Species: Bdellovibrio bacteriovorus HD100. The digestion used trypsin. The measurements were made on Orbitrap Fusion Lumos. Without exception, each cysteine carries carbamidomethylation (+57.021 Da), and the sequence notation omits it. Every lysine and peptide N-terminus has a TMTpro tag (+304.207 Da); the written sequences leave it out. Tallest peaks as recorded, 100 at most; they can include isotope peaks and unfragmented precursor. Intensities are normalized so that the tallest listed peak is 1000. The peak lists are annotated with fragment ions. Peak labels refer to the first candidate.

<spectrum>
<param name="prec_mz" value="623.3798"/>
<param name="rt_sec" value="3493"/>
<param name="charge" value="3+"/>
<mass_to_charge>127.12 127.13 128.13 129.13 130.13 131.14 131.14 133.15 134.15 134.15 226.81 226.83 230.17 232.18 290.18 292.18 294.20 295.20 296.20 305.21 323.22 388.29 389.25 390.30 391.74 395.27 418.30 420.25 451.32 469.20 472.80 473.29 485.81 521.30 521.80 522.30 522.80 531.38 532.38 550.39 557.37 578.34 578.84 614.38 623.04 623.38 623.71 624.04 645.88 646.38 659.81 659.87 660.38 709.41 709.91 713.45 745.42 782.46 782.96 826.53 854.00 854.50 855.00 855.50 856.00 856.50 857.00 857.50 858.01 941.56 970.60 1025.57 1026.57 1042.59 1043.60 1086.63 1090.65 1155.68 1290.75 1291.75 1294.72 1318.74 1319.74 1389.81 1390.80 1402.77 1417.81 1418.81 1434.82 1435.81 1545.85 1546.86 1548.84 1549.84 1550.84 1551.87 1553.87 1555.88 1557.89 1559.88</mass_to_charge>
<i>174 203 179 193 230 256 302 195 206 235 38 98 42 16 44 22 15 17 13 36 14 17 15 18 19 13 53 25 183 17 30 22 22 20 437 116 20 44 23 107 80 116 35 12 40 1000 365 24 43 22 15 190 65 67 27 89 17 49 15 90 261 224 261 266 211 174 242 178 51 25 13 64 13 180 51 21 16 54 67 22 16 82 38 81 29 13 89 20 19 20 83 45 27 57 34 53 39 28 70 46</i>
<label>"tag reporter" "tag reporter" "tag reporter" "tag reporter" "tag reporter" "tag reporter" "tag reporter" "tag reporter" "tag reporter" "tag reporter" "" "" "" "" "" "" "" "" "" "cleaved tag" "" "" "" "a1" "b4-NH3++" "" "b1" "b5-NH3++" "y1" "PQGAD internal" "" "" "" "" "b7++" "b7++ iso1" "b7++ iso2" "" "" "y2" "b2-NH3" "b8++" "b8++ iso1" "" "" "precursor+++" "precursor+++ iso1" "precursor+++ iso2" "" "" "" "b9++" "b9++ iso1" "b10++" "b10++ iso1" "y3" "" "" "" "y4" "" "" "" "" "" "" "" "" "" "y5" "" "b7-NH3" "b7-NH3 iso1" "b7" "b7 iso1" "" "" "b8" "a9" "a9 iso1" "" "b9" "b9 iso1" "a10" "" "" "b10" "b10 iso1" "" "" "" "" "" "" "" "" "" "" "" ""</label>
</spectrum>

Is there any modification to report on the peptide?
No reportable modification.

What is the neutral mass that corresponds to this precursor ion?
It comes to 1867.118 Da, via (m/z − 1.00728) × 3.

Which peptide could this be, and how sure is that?
LRPQGADIYVK
Probability correct: 0.99